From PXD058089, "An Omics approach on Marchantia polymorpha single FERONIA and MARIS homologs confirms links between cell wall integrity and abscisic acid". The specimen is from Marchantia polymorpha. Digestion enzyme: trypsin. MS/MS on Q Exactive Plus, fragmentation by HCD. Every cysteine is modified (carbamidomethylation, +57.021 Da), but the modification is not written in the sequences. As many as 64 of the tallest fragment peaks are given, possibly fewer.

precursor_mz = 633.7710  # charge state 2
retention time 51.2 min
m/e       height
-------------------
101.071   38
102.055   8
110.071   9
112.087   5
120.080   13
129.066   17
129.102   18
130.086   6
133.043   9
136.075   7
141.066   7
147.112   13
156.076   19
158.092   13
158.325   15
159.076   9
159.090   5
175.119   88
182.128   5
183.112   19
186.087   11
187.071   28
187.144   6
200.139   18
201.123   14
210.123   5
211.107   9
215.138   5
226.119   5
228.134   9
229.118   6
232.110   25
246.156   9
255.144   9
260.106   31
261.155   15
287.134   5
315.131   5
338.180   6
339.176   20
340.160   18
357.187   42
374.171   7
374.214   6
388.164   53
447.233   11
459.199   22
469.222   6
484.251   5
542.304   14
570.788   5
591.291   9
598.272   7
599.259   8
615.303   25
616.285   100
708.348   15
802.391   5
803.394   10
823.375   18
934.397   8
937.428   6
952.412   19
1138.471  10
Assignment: GAGEEDGGFWNK
Match confidence: very high
Modifications: none | Chemical formula: C55H75N15O20 | Precursor error: -3.0 ppm | Explained intensity: 25% | Backbone bonds with an ion: 8 of 11 | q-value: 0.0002 | Neutral mass: 1265.527 Da | Order taken from the database: G1-A2, G7-F9
Identified fragments:
- 147.112: y1
- 261.155: y2
- 447.233: y3
- 708.348: y6
- 823.375: y7
- 952.412: y8
- 1138.471: y10
- 129.066: b2
- 186.087: b3
- 315.131: b4
- 129.102: y1-H2O
- 130.086: y1-NH3
- 934.397: y8-H2O
- 101.071: a2
- 158.092: a3
- 287.134: a4
- 102.055: imm(E)
- 120.080: imm(F)
- 159.090: imm(W)